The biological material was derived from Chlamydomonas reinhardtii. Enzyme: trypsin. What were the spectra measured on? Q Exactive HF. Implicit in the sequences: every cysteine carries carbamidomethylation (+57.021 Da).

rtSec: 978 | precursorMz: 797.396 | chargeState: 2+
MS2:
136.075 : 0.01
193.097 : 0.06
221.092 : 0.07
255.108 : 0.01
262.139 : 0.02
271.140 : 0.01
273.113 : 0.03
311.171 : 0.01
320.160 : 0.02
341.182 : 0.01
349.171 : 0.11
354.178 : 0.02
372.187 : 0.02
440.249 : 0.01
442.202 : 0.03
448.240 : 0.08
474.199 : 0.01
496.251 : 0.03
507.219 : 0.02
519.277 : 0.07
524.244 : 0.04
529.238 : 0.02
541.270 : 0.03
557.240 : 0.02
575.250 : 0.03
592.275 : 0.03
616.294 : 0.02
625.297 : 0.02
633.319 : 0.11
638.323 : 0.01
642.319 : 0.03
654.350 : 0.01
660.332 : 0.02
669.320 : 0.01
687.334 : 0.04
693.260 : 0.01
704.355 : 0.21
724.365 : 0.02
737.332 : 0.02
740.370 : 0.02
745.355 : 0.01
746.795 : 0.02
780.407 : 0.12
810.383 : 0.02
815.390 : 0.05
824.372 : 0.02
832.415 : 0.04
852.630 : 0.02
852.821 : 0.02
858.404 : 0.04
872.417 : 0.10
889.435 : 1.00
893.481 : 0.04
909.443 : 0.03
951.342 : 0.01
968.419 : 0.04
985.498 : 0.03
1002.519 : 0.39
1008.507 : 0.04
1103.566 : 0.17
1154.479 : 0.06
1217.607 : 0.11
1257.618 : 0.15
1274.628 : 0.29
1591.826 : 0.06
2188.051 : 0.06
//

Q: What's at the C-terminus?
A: That is lysine (K).

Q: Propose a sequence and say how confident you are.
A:
#1 GYVGNTIGQANAVSDK | 99%

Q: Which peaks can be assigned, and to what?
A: immonium Y = 136.075; a2 = 193.097; b2 = 221.092; y2 = 262.139; int. VGN = 271.140; b3 = 320.160; y3 = 349.171; int. VGNT = 372.187; y4 = 448.240; b5-NH3 = 474.199; y5 = 519.277; b6-NH3 = 575.250; b6 = 592.275; y6-NH3 = 616.294; y6 = 633.319; y7 = 704.355; b8-NH3 = 745.355; y8-NH3 = 815.390; y8 = 832.415; b9-H2O = 872.417; y9 = 889.435; y10-NH3 = 985.498; y10 = 1002.519; y11 = 1103.566; y12 = 1217.607; y13 = 1274.628

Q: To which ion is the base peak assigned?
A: m/z: 889.435 | Ion: y9 | Description: the last 9 residues (GQANAVSDK), charge 1+

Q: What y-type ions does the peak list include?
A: y2, y3, y4, y5, y6, y7, y8, y9, y10, y11, y12 and y13.